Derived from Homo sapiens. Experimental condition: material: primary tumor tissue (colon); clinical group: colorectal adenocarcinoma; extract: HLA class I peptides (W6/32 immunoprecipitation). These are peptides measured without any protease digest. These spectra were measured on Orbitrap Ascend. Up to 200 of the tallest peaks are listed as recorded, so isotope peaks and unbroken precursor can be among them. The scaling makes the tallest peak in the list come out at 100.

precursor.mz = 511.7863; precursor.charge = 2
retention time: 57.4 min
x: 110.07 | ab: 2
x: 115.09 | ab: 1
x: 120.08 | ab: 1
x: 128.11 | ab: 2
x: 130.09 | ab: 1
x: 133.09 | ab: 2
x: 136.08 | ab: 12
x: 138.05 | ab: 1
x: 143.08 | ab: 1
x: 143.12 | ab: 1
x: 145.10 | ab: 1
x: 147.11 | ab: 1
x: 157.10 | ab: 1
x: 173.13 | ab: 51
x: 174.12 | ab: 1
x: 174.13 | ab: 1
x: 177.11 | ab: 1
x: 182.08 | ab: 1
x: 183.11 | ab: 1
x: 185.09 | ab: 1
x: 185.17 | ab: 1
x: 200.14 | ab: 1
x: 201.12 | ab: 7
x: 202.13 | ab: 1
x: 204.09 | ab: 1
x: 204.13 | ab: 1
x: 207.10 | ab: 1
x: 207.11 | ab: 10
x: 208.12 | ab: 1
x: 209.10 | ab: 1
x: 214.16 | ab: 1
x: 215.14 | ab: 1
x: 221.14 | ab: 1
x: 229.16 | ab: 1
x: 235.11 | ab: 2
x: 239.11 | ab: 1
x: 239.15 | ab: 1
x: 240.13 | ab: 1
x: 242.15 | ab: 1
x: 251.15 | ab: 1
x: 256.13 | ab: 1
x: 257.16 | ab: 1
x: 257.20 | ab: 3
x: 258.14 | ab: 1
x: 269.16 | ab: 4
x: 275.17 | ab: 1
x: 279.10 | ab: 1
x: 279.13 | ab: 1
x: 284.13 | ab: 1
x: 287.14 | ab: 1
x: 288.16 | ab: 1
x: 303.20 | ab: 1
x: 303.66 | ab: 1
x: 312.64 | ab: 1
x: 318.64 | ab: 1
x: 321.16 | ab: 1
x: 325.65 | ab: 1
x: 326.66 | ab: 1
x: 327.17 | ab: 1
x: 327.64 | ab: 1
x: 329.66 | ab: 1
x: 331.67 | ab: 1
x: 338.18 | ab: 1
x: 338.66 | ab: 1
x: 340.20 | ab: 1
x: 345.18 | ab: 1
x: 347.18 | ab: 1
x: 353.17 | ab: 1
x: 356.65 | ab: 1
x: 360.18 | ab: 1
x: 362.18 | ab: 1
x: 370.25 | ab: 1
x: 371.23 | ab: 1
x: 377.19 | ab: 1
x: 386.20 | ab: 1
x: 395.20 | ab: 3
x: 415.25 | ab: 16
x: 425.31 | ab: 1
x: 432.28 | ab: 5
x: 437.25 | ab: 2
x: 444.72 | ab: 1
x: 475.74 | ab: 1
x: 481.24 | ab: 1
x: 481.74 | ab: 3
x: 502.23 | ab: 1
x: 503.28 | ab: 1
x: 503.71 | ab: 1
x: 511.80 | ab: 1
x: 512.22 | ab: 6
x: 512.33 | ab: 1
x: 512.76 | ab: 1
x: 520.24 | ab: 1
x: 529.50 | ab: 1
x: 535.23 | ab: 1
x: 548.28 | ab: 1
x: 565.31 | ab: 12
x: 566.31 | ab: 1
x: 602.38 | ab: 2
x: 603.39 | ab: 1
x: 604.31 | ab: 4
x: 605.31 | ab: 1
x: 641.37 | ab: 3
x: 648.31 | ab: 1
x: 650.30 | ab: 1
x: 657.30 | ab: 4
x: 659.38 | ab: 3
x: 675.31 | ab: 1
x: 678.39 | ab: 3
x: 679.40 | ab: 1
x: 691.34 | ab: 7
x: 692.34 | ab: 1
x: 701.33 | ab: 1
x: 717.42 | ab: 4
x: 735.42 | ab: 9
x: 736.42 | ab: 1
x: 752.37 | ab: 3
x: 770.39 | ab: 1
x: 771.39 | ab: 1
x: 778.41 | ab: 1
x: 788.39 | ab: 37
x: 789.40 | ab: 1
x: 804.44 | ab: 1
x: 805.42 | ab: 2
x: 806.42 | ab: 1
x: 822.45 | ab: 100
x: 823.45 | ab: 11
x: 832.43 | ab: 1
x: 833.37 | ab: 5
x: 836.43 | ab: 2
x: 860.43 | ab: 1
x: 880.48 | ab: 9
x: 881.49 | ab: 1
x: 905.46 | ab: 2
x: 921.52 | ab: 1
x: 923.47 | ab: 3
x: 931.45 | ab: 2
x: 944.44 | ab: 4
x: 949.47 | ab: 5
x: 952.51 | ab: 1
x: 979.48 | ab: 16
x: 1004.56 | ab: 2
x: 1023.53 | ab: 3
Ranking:
#1 TVSGIQVRY, probability 0.99
PTMs: none
Precursor mass error: +2.3 ppm
Matched intensity: 49%
Bonds covered: 8 of 8
Observed mass: 1021.558 Da
Residues whose order the peaks leave open: none
Fragment annotation:
- 182.08: y1
- 338.18: y2
- 437.25: y3
- 565.31: y4
- 678.39: y5
- 735.42: y6
- 822.45: y7
- 921.52: y8
- 201.12: b2
- 288.16: b3
- 345.18: b4
- 321.16: y2-NH3
- 548.28: y4-NH3
- 804.44: y7-H2O
- 805.42: y7-NH3
- 183.11: b2-H2O
- 327.17: b4-H2O
- 173.13: a2
- 214.16: int(IQ-CO)
- 240.13: int(SGI-H2O)
- 242.15: int(IQ)
- 258.14: int(SGI)
- 136.08: imm Y
- 174.13: a2 isotope
- 202.13: b2 isotope
- 566.31: y4 isotope
- 679.40: y5 isotope
- 736.42: y6 isotope
- 806.42: y7-NH3 isotope
- 823.45: y7 isotope